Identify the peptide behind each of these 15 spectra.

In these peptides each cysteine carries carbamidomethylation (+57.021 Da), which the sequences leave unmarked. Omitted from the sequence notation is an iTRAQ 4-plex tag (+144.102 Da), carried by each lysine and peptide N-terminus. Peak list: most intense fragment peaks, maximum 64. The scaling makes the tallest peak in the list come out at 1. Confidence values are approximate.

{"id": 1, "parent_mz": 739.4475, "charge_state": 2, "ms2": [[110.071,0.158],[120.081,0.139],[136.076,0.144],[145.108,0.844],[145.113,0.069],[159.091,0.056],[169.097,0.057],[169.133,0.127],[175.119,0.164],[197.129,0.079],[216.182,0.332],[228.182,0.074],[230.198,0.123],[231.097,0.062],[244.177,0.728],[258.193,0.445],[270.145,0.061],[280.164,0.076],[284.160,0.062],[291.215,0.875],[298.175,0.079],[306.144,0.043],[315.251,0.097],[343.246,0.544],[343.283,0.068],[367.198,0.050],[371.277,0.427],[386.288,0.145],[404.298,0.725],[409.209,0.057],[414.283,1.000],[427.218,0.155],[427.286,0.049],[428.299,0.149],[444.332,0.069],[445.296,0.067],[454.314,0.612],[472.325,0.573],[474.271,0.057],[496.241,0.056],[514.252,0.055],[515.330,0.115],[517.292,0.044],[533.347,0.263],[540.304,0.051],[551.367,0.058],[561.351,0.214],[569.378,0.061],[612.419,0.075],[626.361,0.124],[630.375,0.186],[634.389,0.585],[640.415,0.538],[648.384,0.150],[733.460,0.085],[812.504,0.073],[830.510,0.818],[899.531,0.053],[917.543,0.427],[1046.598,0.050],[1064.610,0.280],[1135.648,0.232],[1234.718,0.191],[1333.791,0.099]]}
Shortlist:
- VVAFSPVTELK (99%)
Precursor error: +0.6 ppm
Matched intensity: 68%
Bond coverage: 10 of 10
Protein: ATP-dependent 6-phosphofructokinase, liver type (Pfkl, P12382)
Species: Mus musculus
Marked peaks: 291.215 (y1) | 404.298 (y2) | 533.347 (y3) | 634.389 (y4) | 733.460 (y5) | 830.510 (y6) | 917.543 (y7) | 1064.610 (y8) | 1135.648 (y9) | 1234.718 (y10) | 244.177 (b1) | 343.246 (b2) | 414.283 (b3) | 561.351 (b4) | 648.384 (b5) | 515.330 (y3-18) | 812.504 (y6-18) | 899.531 (y7-18) | 1046.598 (y8-18) | 630.375 (b5-18) | 216.182 (a1) | 315.251 (a2) | 386.288 (a3) | 169.133 (PV-28 internal) | 197.129 (PV internal) | 231.097 (TE internal) | 280.164 (PVT-18 internal) | 284.160 (SPV internal) | 298.175 (PVT internal) | 306.144 (AFS internal) | 427.218 (PVTE internal) | 540.304 (PVTEL internal) | 120.081 (imm(F)) | 145.108 (intact tag)

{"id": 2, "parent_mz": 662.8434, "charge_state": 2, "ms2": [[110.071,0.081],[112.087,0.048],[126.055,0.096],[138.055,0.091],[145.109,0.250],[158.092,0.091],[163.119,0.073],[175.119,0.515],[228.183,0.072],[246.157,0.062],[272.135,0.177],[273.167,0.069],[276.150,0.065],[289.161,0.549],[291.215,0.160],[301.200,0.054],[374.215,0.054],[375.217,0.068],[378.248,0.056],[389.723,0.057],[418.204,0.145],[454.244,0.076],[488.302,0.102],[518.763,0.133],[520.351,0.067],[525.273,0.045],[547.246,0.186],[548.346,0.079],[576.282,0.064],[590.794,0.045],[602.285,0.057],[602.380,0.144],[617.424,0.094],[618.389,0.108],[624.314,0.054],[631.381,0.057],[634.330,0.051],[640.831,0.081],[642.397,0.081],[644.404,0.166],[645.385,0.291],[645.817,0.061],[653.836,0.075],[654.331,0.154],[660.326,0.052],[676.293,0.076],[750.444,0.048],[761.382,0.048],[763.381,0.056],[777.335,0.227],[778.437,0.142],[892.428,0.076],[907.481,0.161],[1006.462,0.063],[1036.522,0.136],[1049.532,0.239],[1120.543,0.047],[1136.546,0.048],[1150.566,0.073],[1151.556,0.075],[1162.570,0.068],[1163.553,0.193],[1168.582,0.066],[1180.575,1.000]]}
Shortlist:
- MKTEEENR (99%)
Precursor error: +2.0 ppm
Matched intensity: 48%
Bond coverage: 7 of 7
Protein: Dynein regulatory complex protein 9 (Iqcg, Q80W32)
Species: Mus musculus
Marked peaks: 175.119 (y1) | 289.161 (y2) | 418.204 (y3) | 547.246 (y4) | 676.293 (y5) | 777.335 (y6) | 1049.532 (y7) | 525.273 (y7^2) | 276.150 (b1) | 548.346 (b2) | 778.437 (b4) | 389.723 (b4^2) | 907.481 (b5) | 454.244 (b5^2) | 1036.522 (b6) | 518.763 (b6^2) | 1150.566 (b7) | 158.092 (y1-17) | 272.135 (y2-17) | 631.381 (b3-18) | 520.351 (a2) | 750.444 (a4) | 653.836 (parent-18^2) | 654.331 (parent-17^2) | 112.087 (imm(R-17)) | 145.109 (intact tag)

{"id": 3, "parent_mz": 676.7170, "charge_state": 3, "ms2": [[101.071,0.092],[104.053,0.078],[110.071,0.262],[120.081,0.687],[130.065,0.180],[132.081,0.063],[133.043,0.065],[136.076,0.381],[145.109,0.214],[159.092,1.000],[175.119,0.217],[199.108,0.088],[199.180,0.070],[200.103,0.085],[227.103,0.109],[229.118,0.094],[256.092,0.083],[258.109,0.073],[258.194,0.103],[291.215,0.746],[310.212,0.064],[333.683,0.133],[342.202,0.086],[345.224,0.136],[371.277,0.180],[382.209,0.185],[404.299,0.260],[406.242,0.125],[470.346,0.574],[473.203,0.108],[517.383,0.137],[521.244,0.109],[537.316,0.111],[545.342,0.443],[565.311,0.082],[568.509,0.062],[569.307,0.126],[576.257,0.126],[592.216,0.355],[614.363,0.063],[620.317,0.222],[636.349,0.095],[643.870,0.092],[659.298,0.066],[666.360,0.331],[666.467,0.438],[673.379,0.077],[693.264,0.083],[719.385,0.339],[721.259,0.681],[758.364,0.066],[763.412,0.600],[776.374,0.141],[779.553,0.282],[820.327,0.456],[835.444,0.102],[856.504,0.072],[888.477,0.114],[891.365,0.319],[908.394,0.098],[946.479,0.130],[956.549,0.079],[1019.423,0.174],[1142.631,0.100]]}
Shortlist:
- GVCDTVLGLLDSHLIK (90%)
Precursor error: -1.8 ppm
Matched intensity: 17%
Bond coverage: 7 of 15
Protein: 14-3-3 protein sigma (Sfn, O70456)
Species: Mus musculus
Marked peaks: 291.215 (y1) | 404.299 (y2) | 517.383 (y3) | 856.504 (y6) | 576.257 (b4) | 776.374 (b6) | 946.479 (b8) | 659.298 (b5-18) | 758.364 (b6-18) | 110.071 (imm(H)) | 133.043 (imm(C(cam))) | 145.109 (intact tag)

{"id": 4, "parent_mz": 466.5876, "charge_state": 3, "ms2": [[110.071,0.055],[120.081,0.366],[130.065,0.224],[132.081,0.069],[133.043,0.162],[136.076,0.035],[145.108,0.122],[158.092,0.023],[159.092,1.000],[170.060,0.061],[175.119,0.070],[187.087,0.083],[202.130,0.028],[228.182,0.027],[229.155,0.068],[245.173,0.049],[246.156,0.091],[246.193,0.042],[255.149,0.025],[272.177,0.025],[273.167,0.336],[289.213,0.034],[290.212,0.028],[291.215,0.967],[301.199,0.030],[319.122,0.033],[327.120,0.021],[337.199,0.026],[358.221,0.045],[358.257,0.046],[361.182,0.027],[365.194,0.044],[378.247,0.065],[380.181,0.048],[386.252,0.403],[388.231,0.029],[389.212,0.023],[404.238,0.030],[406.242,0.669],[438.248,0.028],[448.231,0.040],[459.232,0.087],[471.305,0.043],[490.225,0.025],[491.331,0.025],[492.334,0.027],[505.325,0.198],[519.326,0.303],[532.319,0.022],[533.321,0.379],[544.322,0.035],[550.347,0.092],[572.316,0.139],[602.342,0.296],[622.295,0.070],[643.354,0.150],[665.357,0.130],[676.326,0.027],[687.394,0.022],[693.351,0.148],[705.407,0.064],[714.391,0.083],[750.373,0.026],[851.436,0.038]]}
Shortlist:
- QLFCWLDK (95%)
- QLFCWIDK (5%)
I/L variants: identical fragment masses.
Precursor error: -0.5 ppm
Matched intensity: 68%
Bond coverage: 7 of 7
Marked peaks under the best match: 291.215 (y1) | 406.242 (y2) | 519.326 (y3) | 705.407 (y4) | 273.167 (b1) | 386.252 (b2) | 533.321 (b3) | 693.351 (b4) | 388.231 (y2-18) | 389.212 (y2-17) | 687.394 (y4-18) | 676.326 (b4-17) | 245.173 (a1) | 358.257 (a2) | 505.325 (a3) | 665.357 (a4) | 120.081 (imm(F)) | 133.043 (imm(C(cam))) | 159.092 (imm(W)) | 145.108 (intact tag)

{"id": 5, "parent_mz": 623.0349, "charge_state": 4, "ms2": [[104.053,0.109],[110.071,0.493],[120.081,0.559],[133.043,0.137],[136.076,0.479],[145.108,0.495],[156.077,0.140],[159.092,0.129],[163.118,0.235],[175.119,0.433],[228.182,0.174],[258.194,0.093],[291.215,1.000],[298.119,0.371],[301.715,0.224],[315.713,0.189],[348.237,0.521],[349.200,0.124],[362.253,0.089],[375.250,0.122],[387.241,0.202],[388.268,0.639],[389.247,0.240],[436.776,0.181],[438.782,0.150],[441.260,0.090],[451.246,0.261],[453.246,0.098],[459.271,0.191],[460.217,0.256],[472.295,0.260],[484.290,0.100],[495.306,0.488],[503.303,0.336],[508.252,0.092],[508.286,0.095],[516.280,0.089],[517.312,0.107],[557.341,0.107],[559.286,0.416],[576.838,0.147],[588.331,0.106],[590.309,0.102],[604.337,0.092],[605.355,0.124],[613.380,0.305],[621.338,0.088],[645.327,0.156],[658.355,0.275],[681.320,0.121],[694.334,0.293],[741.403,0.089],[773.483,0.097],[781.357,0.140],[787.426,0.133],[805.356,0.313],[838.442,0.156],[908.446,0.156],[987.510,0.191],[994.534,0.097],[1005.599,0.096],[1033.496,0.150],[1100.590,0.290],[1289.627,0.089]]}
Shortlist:
- DAEVVLCGGTESMSQSPYCVR (90%)
Precursor error: -2.0 ppm
Matched intensity: 20%
Bond coverage: 5 of 20
Protein: 3-ketoacyl-CoA thiolase, mitochondrial (Acaa2, Q8BWT1)
Species: Mus musculus
Marked peaks: 175.119 (y1) | 694.334 (y5) | 460.217 (b3) | 559.286 (b4) | 658.355 (b5) | 104.053 (imm(M)) | 133.043 (imm(C(cam))) | 136.076 (imm(Y)) | 145.108 (intact tag)

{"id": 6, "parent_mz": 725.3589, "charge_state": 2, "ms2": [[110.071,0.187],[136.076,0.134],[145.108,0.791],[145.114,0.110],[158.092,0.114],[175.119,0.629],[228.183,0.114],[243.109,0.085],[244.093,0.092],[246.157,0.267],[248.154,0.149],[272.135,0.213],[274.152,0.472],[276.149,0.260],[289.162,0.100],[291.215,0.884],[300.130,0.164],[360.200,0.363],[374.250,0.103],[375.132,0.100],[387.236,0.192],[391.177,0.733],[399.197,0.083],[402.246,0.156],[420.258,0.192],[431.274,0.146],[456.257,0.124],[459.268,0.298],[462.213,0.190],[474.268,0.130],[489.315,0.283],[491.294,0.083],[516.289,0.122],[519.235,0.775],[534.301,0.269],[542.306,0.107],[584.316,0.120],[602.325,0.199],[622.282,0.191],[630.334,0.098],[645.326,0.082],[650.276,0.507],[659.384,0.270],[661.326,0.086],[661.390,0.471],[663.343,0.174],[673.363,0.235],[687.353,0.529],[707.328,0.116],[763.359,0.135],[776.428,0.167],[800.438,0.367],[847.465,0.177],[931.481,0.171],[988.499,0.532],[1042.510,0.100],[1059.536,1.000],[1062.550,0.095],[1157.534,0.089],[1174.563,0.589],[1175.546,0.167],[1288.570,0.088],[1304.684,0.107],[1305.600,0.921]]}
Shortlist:
- MDAGMIGNQVNR (99%)
Precursor error: +3.2 ppm
Matched intensity: 52%
Bond coverage: 10 of 11
Protein: N-alpha-acetyltransferase 35, NatC auxiliary subunit (Naa35, Q6PHQ8)
Species: Mus musculus
Marked peaks: 175.119 (y1) | 289.162 (y2) | 516.289 (y4) | 630.334 (y5) | 687.353 (y6) | 800.438 (y7) | 931.481 (y8) | 988.499 (y9) | 1059.536 (y10) | 1174.563 (y11) | 276.149 (b1) | 391.177 (b2) | 462.213 (b3) | 519.235 (b4) | 650.276 (b5) | 763.359 (b6) | 158.092 (y1-17) | 272.135 (y2-17) | 1042.510 (y10-17) | 1157.534 (y11-17) | 248.154 (a1) | 622.282 (a5) | 243.109 (NQ internal) | 244.093 (DAG internal) | 300.130 (GNQ internal) | 375.132 (DAGM internal) | 399.197 (GNQV internal) | 145.108 (intact tag)

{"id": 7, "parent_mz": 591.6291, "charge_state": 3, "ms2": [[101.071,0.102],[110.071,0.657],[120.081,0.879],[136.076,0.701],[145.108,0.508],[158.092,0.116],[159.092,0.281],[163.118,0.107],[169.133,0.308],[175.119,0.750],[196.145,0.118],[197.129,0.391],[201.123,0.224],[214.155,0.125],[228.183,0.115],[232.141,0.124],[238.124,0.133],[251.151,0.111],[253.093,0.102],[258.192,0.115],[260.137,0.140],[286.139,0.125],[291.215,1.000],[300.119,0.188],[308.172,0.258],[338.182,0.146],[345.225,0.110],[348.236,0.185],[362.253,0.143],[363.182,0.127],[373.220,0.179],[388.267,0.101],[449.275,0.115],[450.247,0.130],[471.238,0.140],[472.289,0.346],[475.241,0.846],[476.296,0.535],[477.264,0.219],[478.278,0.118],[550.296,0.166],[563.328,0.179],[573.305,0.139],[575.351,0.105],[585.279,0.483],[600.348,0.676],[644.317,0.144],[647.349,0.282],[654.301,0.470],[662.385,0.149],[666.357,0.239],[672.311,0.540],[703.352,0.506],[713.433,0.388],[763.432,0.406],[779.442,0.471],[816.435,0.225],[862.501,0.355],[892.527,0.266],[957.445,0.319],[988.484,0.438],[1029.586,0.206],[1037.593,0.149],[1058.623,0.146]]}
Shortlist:
- YYNSIGDIIDHYR (99%)
Precursor error: +0.2 ppm
Matched intensity: 40%
Bond coverage: 10 of 12
Protein: Ras GTPase-activating protein 1 (Rasa1, E9PYG6)
Species: Mus musculus
Marked peaks: 175.119 (y1) | 338.182 (y2) | 475.241 (y3) | 238.124 (y3^2) | 703.352 (y5) | 816.435 (y6) | 988.484 (y8) | 308.172 (b1) | 471.238 (b2) | 585.279 (b3) | 672.311 (b4) | 957.445 (b7) | 158.092 (y1-17) | 654.301 (b4-18) | 644.317 (a4) | 286.139 (IGD internal) | 110.071 (imm(H)) | 136.076 (imm(Y)) | 145.108 (intact tag)

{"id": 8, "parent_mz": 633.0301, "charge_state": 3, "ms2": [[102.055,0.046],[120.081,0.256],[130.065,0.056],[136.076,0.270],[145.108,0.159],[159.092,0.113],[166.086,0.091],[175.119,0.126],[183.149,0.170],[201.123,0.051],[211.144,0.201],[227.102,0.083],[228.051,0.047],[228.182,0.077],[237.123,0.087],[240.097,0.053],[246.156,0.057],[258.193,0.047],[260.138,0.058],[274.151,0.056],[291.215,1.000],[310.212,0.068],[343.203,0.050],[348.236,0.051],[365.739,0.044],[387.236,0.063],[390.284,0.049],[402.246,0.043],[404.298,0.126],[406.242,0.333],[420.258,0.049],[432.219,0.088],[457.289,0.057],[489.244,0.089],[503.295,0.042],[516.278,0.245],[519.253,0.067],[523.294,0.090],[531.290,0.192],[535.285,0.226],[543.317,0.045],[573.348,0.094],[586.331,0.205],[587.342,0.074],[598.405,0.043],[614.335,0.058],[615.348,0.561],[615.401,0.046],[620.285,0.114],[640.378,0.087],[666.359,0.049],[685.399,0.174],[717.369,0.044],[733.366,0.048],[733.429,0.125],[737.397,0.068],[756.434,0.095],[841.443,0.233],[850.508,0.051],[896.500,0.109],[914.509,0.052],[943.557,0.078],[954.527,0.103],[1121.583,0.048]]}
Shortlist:
- IEEVPELPLVVEDK (99%)
Precursor error: -0.8 ppm
Matched intensity: 41%
Bond coverage: 9 of 13
Protein: Large ribosomal subunit protein uL4 (Rpl4, Q9D8E6)
Species: Mus musculus
Marked peaks: 291.215 (y1) | 406.242 (y2) | 535.285 (y3) | 943.557 (y7) | 258.193 (b1) | 387.236 (b2) | 516.278 (b3) | 615.348 (b4) | 841.443 (b6) | 954.527 (b7) | 310.212 (PLV internal) | 102.055 (imm(E)) | 145.108 (intact tag)

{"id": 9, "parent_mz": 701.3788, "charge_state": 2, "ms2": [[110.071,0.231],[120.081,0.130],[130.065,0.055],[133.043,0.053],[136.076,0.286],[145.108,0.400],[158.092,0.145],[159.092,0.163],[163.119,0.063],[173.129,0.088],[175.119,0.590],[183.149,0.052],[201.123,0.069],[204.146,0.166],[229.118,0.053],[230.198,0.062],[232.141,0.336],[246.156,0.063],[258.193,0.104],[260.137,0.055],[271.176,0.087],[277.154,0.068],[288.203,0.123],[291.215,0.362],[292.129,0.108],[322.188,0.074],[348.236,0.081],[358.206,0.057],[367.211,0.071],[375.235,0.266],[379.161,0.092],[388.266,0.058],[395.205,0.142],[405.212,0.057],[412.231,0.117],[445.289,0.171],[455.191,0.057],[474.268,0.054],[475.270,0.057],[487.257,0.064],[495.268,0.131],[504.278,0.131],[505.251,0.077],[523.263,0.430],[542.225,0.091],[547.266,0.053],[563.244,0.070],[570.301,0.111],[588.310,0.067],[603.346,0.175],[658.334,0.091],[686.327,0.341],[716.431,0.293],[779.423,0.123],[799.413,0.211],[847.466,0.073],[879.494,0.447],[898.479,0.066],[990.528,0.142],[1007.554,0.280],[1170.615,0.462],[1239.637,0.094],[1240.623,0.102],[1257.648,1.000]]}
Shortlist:
- SYQYLVESIR (99%)
Precursor error: +0.6 ppm
Matched intensity: 62%
Bond coverage: 9 of 9
Protein: 2-methoxy-6-polyprenyl-1,4-benzoquinol methylase, mitochondrial (Coq5, Q9CXI0)
Species: Mus musculus
Marked peaks: 175.119 (y1) | 288.203 (y2) | 375.235 (y3) | 504.278 (y4) | 603.346 (y5) | 716.431 (y6) | 879.494 (y7) | 1007.554 (y8) | 1170.615 (y9) | 232.141 (b1) | 395.205 (b2) | 523.263 (b3) | 686.327 (b4) | 799.413 (b5) | 898.479 (b6) | 158.092 (y1-17) | 271.176 (y2-17) | 358.206 (y3-17) | 990.528 (y8-17) | 505.251 (b3-18) | 204.146 (a1) | 367.211 (a2) | 495.268 (a3) | 658.334 (a4) | 173.129 (SI-28 internal) | 201.123 (SI internal) | 229.118 (VE internal) | 277.154 (YL internal) | 292.129 (YQ internal) | 405.212 (QYL internal) | 455.191 (YQY internal) | 136.076 (imm(Y)) | 145.108 (intact tag)

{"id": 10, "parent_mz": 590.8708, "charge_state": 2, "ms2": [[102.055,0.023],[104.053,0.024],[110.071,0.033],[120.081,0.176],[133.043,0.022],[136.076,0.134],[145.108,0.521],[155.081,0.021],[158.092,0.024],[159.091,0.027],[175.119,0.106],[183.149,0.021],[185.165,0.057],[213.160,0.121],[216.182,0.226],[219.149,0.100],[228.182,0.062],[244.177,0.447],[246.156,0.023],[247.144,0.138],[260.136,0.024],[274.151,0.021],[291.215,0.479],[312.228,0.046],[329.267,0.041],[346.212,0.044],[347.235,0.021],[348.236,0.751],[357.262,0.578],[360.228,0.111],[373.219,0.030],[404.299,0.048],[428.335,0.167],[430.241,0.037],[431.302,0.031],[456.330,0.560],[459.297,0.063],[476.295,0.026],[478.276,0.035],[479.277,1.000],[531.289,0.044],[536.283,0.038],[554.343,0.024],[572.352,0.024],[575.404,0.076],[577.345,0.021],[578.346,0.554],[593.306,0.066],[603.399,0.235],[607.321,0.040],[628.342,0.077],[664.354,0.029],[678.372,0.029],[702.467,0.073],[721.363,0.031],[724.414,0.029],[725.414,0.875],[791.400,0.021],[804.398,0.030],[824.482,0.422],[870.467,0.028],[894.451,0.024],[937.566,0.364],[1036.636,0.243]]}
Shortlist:
- VLVFVMGK (99%)
Precursor error: -1.9 ppm
Matched intensity: 84%
Bond coverage: 7 of 7
Protein: Profilin-2 (Pfn2, Q9JJV2)
Species: Mus musculus
Marked peaks: 291.215 (y1) | 348.236 (y2) | 479.277 (y3) | 578.346 (y4) | 725.414 (y5) | 824.482 (y6) | 937.566 (y7) | 244.177 (b1) | 357.262 (b2) | 456.330 (b3) | 603.399 (b4) | 702.467 (b5) | 216.182 (a1) | 329.267 (a2) | 428.335 (a3) | 575.404 (a4) | 185.165 (LV-28 internal) | 213.160 (LV internal) | 219.149 (VF-28 internal) | 247.144 (VF internal) | 346.212 (VFV internal) | 360.228 (LVF internal) | 459.297 (LVFV internal) | 104.053 (imm(M)) | 120.081 (imm(F)) | 145.108 (intact tag)

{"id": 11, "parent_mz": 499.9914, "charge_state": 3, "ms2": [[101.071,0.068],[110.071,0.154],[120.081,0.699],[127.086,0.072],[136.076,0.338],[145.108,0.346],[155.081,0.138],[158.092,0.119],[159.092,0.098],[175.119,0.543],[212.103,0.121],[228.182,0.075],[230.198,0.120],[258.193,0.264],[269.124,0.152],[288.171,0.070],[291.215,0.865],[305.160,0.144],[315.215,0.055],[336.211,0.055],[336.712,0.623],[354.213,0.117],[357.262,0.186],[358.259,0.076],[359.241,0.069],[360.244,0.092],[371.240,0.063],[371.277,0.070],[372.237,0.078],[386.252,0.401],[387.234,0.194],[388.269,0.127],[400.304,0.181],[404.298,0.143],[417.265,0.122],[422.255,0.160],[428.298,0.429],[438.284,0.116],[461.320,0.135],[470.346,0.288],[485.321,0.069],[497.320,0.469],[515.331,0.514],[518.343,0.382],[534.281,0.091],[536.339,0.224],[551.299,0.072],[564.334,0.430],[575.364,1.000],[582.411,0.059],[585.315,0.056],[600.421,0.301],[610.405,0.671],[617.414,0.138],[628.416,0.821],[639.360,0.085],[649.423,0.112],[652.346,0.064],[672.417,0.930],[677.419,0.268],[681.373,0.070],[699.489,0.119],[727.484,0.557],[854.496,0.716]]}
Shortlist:
- LGLSLVVPGGGIK (99%)
Precursor error: -0.7 ppm
Matched intensity: 57%
Bond coverage: 12 of 12
Protein: Gamma-soluble NSF attachment protein (Napg, Q9CWZ7)
Species: Mus musculus
Marked peaks: 291.215 (y1) | 404.298 (y2) | 461.320 (y3) | 518.343 (y4) | 575.364 (y5) | 672.417 (y6) | 336.712 (y6^2) | 258.193 (b1) | 315.215 (b2) | 428.298 (b3) | 515.331 (b4) | 628.416 (b5) | 727.484 (b6) | 497.320 (b4-18) | 610.405 (b5-18) | 230.198 (a1) | 400.304 (a3) | 600.421 (a5) | 699.489 (a6) | 127.086 (PG-28 internal) | 155.081 (PG internal) | 212.103 (PGG internal) | 269.124 (PGGG internal) | 145.108 (intact tag)

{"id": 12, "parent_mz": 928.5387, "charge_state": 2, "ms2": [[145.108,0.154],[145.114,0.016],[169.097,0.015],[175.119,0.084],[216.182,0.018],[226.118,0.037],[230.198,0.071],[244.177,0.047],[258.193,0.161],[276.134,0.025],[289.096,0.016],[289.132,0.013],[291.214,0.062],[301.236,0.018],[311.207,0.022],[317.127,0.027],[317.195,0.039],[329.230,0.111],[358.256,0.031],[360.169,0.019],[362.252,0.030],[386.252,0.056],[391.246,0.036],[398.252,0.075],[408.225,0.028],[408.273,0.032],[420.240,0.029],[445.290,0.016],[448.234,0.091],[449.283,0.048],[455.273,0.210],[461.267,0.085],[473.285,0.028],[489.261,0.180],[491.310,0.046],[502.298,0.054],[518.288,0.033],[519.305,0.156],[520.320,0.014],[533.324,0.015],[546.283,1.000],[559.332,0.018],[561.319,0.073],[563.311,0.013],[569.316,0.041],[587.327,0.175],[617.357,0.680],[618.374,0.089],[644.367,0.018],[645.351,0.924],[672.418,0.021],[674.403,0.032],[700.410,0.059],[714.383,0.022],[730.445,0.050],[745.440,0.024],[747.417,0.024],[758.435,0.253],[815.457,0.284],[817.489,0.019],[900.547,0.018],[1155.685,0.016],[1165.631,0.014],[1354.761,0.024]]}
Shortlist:
- TAMLLALQRPDVVER (90%)
Precursor error: +8.5 ppm
Matched intensity: 11%
Bond coverage: 8 of 14
Protein: sn-1-specific diacylglycerol lipase ABHD11 (Abhd11, Q8K4F5)
Species: Mus musculus
Marked peaks: 175.119 (y1) | 502.298 (y4) | 714.383 (y6) | 317.195 (b2) | 448.234 (b3) | 561.319 (b4) | 674.403 (b5) | 745.440 (b6) | 1354.761 (b11) | 1165.631 (y10-17) | 420.240 (a3) | 533.324 (a4) | 145.108 (intact tag)

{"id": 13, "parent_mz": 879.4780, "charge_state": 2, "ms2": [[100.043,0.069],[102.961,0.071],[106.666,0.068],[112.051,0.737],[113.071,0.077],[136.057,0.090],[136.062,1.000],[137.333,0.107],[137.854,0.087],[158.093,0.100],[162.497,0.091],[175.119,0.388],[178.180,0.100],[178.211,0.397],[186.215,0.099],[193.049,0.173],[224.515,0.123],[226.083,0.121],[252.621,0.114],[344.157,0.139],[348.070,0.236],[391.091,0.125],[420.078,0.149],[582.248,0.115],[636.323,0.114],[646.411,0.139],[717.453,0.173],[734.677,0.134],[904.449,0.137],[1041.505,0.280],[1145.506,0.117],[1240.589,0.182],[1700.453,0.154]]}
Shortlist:
- KTQAHSTQNLGER (90%)
Precursor error: -0.5 ppm
Matched intensity: 25%
Bond coverage: 5 of 12
Protein: Tektin-3 (Tekt3, Q6X6Z7)
Species: Mus musculus
Marked peaks: 175.119 (y1) | 904.449 (y8) | 1041.505 (y9) | 1240.589 (y11) | 646.411 (b3) | 717.453 (b4) | 158.093 (y1-17) | 344.157 (y3-17)

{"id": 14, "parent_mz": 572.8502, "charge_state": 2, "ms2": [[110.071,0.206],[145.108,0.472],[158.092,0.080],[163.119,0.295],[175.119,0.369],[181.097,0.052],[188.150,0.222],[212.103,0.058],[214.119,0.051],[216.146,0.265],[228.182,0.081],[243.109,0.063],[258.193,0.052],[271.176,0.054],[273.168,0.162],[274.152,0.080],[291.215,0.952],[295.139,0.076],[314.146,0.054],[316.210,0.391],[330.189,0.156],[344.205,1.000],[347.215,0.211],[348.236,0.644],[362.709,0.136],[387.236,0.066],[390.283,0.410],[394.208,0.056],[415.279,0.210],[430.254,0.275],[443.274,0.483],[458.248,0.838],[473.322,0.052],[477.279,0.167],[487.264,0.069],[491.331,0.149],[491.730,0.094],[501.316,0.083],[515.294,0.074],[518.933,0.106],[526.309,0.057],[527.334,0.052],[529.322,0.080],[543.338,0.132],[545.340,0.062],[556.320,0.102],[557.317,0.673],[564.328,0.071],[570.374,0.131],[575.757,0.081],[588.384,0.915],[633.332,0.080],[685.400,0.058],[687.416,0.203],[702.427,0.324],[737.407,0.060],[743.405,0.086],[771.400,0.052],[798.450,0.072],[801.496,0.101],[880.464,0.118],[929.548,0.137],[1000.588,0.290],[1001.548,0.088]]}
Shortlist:
- AGAVNPTVK (99%)
Precursor error: +0.3 ppm
Matched intensity: 55%
Bond coverage: 8 of 8
Protein: Dipeptidyl peptidase 4 (Dpp4, P28843)
Species: Mus musculus
Marked peaks: 291.215 (y1) | 390.283 (y2) | 491.331 (y3) | 588.384 (y4) | 702.427 (y5) | 801.496 (y6) | 929.548 (y8) | 216.146 (b1) | 273.168 (b2) | 344.205 (b3) | 443.274 (b4) | 557.317 (b5) | 473.322 (y3-18) | 570.374 (y4-18) | 685.400 (y5-17) | 737.407 (b7-18) | 188.150 (a1) | 316.210 (a3) | 415.279 (a4) | 529.322 (a5) | 212.103 (NP internal) | 214.119 (VN internal) | 145.108 (intact tag)

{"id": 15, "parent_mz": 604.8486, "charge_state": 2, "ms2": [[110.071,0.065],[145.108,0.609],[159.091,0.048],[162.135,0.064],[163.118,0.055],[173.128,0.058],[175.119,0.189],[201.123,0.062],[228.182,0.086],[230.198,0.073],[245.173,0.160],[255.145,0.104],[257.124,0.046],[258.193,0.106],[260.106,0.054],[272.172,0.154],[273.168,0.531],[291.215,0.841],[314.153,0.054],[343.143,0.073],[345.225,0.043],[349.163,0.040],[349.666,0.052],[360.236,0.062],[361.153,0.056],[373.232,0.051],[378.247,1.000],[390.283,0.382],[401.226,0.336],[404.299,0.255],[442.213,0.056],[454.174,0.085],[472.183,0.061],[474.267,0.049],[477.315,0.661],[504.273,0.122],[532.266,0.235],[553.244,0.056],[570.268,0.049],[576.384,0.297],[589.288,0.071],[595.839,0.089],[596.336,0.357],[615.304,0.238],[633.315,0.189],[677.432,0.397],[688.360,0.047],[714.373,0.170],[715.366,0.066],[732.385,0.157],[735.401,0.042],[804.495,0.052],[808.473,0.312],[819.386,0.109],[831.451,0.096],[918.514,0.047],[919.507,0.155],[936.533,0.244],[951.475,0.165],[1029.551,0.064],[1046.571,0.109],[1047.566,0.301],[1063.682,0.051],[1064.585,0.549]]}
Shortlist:
- QQMTVVSK (99%)
Precursor error: -1.0 ppm
Matched intensity: 67%
Bond coverage: 7 of 7
Protein: Aminomethyltransferase, mitochondrial (Amt, Q8CFA2)
Species: Mus musculus
Marked peaks: 291.215 (y1) | 378.247 (y2) | 477.315 (y3) | 576.384 (y4) | 677.432 (y5) | 808.473 (y6) | 936.533 (y7) | 273.168 (b1) | 401.226 (b2) | 532.266 (b3) | 633.315 (b4) | 732.385 (b5) | 831.451 (b6) | 360.236 (y2-18) | 918.514 (y7-18) | 919.507 (y7-17) | 615.304 (b4-18) | 714.373 (b5-18) | 245.173 (a1) | 373.232 (a2) | 504.273 (a3) | 595.839 (parent-18^2) | 596.336 (parent-17^2) | 173.128 (TV-28 internal) | 201.123 (TV internal) | 260.106 (QM internal) | 343.143 (QMT-18 internal) | 361.153 (QMT internal) | 145.108 (intact tag)

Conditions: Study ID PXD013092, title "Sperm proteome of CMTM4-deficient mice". In terms of species, the sample is from Mus musculus. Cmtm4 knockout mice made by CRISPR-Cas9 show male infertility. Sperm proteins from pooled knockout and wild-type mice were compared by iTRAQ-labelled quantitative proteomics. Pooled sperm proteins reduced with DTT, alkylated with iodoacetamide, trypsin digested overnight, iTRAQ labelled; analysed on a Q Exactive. Experimental condition: material: sperm; itraq mix: Cmtm4 knockout and wild type. Enzyme used for proteolysis: trypsin. Mass spectrometer used: Q Exactive.